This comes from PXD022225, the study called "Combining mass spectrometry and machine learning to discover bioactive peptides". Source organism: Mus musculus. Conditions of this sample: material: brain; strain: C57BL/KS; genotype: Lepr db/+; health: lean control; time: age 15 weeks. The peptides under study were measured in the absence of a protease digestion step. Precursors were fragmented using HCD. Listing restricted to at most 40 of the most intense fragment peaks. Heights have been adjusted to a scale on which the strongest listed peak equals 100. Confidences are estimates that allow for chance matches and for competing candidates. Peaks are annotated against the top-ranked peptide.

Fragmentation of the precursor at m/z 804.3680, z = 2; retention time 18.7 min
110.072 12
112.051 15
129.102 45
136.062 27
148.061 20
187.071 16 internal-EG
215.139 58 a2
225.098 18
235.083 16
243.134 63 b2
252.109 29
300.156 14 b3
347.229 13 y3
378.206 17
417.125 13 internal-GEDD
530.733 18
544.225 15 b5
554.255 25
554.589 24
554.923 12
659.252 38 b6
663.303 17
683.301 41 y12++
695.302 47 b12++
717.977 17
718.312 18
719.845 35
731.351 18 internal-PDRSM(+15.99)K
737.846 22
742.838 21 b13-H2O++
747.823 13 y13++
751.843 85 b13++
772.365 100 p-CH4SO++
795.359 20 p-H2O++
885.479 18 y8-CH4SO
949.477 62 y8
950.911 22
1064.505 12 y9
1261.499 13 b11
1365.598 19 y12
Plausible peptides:
1) LEGEDDPDRSM(+15.99)KLS (very high)
PTMs: oxidation on M11
Formula: C64H106N18O28S
Calculated mass: 1606.7145 Da
Mass error: +4.3 ppm
Share of listed intensity explained: 63%
From protein: Chromogranin-A (Chga, P26339)
Residues: 374-387